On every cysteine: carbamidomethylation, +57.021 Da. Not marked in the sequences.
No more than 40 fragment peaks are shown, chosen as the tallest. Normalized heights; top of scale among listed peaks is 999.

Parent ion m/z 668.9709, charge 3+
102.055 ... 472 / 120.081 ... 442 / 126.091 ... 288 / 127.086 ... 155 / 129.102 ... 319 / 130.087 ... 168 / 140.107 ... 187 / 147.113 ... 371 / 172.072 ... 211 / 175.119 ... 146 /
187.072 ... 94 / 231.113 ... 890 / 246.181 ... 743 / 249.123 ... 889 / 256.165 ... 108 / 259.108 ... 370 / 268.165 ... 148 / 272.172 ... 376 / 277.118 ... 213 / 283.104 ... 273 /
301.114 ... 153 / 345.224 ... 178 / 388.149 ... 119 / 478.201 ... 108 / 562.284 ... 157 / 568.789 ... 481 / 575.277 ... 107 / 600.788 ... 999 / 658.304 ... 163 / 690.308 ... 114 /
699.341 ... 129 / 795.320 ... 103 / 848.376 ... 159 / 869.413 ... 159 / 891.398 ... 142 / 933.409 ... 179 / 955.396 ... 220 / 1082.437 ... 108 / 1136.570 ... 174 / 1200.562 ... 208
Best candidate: EFEGNLDPK(ac)SM(ox)HGSGDVK
Match probability: 0.90
Mods: acetylation on K9 and oxidation on M11
Monoisotopic mass: 2003.8895 Da
Share of listed intensity explained: 73%
Bond coverage: 8 of 17
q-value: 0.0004
Protein's organism: Streptomyces coelicolor
Measured neutral mass: 2003.891 Da
Residues the ladder does not order: E1-F2, E3-L6, P8-K9, S10-M11, G13-D16
Assignments:
102.055 ... 472 <a1> / 120.081 ... 442 <immonium F> / 126.091 ... 288 <immonium K(ac)-17> / 127.086 ... 155 <none> / 129.102 ... 319 <y1-18> / 130.087 ... 168 <y1-17> / 140.107 ... 187 <none> / 147.113 ... 371 <y1> / 172.072 ... 211 <internal GN> / 175.119 ... 146 <none> /
187.072 ... 94 <internal EG> / 231.113 ... 890 <none> / 246.181 ... 743 <y2> / 249.123 ... 889 <a2> / 256.165 ... 108 <none> / 259.108 ... 370 <b2-18> / 268.165 ... 148 <internal PK(ac)> / 272.172 ... 376 <none> / 277.118 ... 213 <b2> / 283.104 ... 273 <internal EGN-18> /
301.114 ... 153 <internal EGN> / 345.224 ... 178 <none> / 388.149 ... 119 <b3-18> / 478.201 ... 108 <none> / 562.284 ... 157 <y6> / 568.789 ... 481 <y11-64^2+> / 575.277 ... 107 <none> / 600.788 ... 999 <y11^2+> / 658.304 ... 163 <y12^2+> / 690.308 ... 114 <b6> /
699.341 ... 129 <y7> / 795.320 ... 103 <none> / 848.376 ... 159 <none> / 869.413 ... 159 <y9-64> / 891.398 ... 142 <none> / 933.409 ... 179 <y9> / 955.396 ... 220 <none> / 1082.437 ... 108 <none> / 1136.570 ... 174 <y11-64> / 1200.562 ... 208 <y11>

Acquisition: The sample was sourced from Streptomyces coelicolor. The enzyme used for digestion was trypsin. The mass spectrometer used was Q Exactive HF-X, with HCD as the fragmentation method.